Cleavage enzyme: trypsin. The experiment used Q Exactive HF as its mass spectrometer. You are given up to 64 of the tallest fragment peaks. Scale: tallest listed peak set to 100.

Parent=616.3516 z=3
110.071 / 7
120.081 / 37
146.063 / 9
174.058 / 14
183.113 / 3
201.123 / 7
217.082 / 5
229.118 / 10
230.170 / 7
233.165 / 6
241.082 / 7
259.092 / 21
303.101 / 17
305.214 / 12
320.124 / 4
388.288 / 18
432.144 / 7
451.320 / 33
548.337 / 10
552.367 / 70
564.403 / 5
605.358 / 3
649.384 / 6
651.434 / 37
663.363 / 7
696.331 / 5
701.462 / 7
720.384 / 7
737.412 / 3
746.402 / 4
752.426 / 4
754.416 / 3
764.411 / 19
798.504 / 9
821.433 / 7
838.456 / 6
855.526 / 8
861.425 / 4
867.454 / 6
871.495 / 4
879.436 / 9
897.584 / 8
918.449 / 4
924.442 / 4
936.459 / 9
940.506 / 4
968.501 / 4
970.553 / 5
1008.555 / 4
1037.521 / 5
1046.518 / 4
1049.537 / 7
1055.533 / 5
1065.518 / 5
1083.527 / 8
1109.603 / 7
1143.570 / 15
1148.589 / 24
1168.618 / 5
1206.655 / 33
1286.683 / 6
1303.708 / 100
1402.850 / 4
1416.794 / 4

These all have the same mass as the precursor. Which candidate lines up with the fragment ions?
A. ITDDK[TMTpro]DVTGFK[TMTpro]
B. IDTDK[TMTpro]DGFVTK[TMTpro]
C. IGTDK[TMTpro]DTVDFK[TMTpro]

Answer: B
b and y ions that find a matching peak: 4 for A, 9 for B and 1 for C.

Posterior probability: 99%
Fragment matches: y1 at 451.320; y2 at 552.367; y3 at 651.434; y4 at 798.504; y5 at 855.526; y6 at 970.553; y7 at 1402.850; b2 at 229.118; b7 at 1049.537; a2 at 201.123; DGF internal at 320.124; K[TMTpro]DG internal at 605.358; TDK[TMTpro] internal at 649.384; DK[TMTpro]D internal at 663.363; DK[TMTpro]DG internal at 720.384; K[TMTpro]DGF internal at 752.426; DTDK[TMTpro] internal at 764.411; imm F at 120.081; cleaved tag at 305.214